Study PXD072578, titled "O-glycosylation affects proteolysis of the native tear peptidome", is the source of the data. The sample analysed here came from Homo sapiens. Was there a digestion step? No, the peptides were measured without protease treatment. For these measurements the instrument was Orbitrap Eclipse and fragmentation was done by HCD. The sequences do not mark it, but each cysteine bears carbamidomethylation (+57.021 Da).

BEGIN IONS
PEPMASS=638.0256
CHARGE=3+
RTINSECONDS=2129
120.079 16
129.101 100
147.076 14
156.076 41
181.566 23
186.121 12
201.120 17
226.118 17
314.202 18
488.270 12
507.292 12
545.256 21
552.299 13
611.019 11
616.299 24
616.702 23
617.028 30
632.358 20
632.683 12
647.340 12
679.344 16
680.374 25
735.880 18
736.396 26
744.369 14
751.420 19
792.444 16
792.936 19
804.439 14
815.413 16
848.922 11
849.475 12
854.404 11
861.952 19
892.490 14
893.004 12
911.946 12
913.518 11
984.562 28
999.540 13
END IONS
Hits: {"KSILLTEQALAKAGKGM[Oxidation]H": "near certain"}
Bonds covered: 11 of 17
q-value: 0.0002
Source protein: Extracellular glycoprotein lacritin (LACRT, Q9GZZ8)
Residues: 90-107
Neutral mass: 1911.055 Da
Fragment matches: 156.076 y(1); 545.256 y(5); 616.299 y(6); 632.358 p-NH3+++; 647.340 y(13)-CH4SO++; 679.344 y(13)++; 680.374 y(7)-CH4SO; 735.880 y(14)++; 744.369 y(7); 751.420 y(8)-CH4SO; 792.444 y(15)++; 815.413 y(8); 892.490 y(17)++; 913.518 b(8); 984.562 b(9); 999.540 y(10)